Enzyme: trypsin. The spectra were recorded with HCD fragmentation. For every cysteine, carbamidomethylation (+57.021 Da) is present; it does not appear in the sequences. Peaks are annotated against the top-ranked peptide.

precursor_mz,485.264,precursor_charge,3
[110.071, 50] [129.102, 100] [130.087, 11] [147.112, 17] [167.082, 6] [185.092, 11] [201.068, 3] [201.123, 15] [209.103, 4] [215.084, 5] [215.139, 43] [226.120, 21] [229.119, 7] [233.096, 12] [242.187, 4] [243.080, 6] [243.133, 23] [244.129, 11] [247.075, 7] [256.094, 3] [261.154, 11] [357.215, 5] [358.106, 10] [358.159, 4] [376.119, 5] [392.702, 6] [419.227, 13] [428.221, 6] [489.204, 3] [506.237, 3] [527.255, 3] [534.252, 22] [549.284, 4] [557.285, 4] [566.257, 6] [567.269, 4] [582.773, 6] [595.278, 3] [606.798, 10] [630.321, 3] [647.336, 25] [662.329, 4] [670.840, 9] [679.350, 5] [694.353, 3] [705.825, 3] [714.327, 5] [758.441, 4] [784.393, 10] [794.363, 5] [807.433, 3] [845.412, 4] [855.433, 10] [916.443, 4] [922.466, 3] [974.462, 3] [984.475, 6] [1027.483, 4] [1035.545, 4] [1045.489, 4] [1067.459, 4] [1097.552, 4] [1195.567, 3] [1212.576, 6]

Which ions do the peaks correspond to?
y1 +K (147.112), y2 +N (261.154), y4 +SA (419.227), y5 +D (534.252), y6 +I (647.336), y7 +H (784.393), y7^2 (392.702), y8 +A (855.433), y8^2 (428.221), y9 +E (984.475), y10 +L (1097.552), y10^2 (549.284), y11 +D (1212.576), y11^2 (606.798), y12^2 +K (670.840), b2 +LK (242.187), b3 +D (357.215), b7 (807.433), b9 +ID (1035.545), y1-18 (129.102), y1-17 (130.087), y2-17 (244.129), y6-17 (630.321), y11-17 (1195.567), y12-17^2 (662.329), DL-28 internal (201.123), AH internal (209.103), LE-28 internal (215.139), DL internal (229.119), LE internal (243.133), DLE internal (358.159), H immonium (110.071)

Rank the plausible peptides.
LKDLEAHIDSANK
Conf.: 90%
Competing matches: none close

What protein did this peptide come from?
Myosin-9 (MYH9, P35579), residues 1619 to 1631.

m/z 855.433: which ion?
The signal at m/z 855.433 is annotated y8: the last 8 residues (AHIDSANK), charge 1+.

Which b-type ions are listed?
b2, b3, b7 and b9.

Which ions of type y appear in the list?
y1, y2, y4, y5, y6, y7, y8, y9, y10, y11 and y12.